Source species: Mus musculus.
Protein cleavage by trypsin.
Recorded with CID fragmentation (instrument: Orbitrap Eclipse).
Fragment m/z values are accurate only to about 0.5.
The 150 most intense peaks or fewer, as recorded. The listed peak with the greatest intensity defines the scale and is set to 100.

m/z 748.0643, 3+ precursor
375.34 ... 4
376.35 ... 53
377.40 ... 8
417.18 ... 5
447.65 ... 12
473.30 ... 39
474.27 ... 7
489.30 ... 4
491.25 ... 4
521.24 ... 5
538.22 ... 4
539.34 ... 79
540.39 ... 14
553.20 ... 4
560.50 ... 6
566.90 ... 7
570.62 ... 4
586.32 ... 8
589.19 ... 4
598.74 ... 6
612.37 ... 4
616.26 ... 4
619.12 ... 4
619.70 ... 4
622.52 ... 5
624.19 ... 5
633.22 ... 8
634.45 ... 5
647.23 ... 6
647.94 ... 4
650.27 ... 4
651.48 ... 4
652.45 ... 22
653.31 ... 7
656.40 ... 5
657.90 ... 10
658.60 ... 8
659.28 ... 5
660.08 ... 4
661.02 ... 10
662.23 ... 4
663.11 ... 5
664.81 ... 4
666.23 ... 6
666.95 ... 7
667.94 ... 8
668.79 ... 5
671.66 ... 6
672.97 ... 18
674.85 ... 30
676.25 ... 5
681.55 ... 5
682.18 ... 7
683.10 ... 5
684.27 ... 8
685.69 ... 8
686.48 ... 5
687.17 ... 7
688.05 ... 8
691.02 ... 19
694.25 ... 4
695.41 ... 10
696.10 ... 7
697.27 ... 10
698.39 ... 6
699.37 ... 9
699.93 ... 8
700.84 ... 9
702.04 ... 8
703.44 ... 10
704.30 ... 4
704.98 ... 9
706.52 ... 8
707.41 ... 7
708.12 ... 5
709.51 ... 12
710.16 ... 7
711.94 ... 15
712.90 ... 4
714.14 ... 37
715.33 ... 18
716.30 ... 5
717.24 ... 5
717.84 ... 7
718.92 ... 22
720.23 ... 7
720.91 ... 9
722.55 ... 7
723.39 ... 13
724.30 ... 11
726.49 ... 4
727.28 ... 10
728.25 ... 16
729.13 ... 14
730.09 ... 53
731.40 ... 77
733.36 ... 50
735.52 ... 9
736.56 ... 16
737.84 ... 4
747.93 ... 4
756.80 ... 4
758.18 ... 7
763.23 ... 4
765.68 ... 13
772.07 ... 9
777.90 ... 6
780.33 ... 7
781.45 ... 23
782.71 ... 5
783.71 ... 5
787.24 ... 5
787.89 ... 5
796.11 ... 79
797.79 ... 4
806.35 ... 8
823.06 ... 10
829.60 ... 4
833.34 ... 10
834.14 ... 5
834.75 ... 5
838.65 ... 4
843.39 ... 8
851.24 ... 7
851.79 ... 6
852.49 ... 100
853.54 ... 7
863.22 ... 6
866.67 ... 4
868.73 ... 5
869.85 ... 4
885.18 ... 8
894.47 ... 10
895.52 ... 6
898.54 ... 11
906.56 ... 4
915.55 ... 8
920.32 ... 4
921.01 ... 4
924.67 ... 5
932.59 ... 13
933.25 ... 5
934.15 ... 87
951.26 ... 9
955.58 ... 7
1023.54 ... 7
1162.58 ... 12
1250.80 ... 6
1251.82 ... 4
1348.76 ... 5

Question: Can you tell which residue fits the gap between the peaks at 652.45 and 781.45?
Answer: Gap: 129.00 | Match: glutamate (E) | Residue mass: 129.04

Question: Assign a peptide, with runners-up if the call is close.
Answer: [TMT6plex]-SAMQSVVDDWIELYK[TMT6plex]
Certainty: 0.99

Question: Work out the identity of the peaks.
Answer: {"376.35": "y1", "377.40": "y1 iso1", "539.34": "y2", "540.39": "y2 iso1", "652.45": "y3", "653.31": "y3 iso1", "674.85": "b10++", "731.40": "b11++", "781.45": "y4", "796.11": "b12++", "833.34": "b6", "852.49": "b13++", "894.47": "y5", "895.52": "y5 iso1", "932.59": "b7", "934.15": "b14++", "1162.58": "b9", "1348.76": "b10"}

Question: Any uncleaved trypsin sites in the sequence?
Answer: It has none.